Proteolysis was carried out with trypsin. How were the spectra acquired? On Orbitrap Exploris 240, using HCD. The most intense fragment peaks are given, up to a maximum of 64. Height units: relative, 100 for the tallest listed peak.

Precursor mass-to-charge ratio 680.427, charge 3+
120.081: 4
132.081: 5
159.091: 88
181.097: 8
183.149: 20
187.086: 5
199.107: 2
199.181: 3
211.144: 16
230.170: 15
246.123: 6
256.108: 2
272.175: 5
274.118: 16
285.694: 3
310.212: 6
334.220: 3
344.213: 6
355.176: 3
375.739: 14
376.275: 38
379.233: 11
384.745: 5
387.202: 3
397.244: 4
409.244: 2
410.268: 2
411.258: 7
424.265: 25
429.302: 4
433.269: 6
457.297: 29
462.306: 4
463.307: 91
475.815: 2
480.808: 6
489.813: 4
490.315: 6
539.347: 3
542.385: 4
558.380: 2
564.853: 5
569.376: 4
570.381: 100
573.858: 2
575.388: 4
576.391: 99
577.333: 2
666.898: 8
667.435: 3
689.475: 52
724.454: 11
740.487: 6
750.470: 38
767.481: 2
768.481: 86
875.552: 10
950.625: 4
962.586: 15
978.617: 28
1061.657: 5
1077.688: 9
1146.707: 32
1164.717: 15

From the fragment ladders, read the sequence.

Since the precursor at m/z 680.427 has charge 3+, its neutral mass is 2038.259 Da.

Here is the y series, read from the C-terminus and starting from water plus a proton (19.018):
y1 376.275: +357.257 = K(+229.16)
y2 463.307: +87.032 = S
y3 576.391: +113.084 = L/I
y4 689.475: +113.084 = L/I
y5 875.552: +186.077 = W
y6 962.586: +87.034 = S
y7 1061.657: +99.071 = V
Subtracting the last y ion from MH+: 977.61 = a gap (residues unknown)

We read the b series from the N-terminus, starting from a proton (1.007):
b1 344.213: +343.206 = N with the terminal +229.16
b2 457.297: +113.084 = L/I
b3 570.381: +113.084 = L/I
b4 667.435: +97.054 = P
b5 768.481: +101.046 = T
b7 978.617: +210.136 = a gap that could be L/I + P
b8 1077.688: +99.071 = V
b9 1164.717: +87.029 = S

Result: [+229.1629]-NLLPT[210.136]VSWLLSK[+229.1629], incomplete where a mass is shown. Each L may be isoleucine.

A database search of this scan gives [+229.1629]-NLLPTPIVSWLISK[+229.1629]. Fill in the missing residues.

PI weighs 210.137, for the gap of 210.136.
Calculated mass 2038.260 Da; observed 2038.259 Da.

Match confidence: near certain
Annotation: 159.091 (W immonium) | 181.097 (internal PT-18) | 183.149 (internal LP-28) | 199.107 (internal PT) | 211.144 (internal LP) | 230.170 (intact tag) | 246.123 (internal SW-28) | 256.108 (internal SW-18) | 274.118 (internal SW) | 310.212 (internal PIV) | 344.213 (b1) | 376.275 (y1) | 387.202 (internal SWL) | 397.244 (internal PIVS) | 409.244 (internal LPTP) | 411.258 (internal TPIV) | 429.302 (a2) | 457.297 (b2) | 463.307 (y2) | 542.385 (a3) | 558.380 (y3-18) | 570.381 (b3) | 576.391 (y3) | 667.435 (b4) | 689.475 (y4) | 740.487 (a5) | 750.470 (b5-18) | 768.481 (b5) | 875.552 (y5) | 950.625 (a7) | 962.586 (y6) | 978.617 (b7) | 1061.657 (y7) | 1077.688 (b8) | 1146.707 (b9-18) | 1164.717 (b9)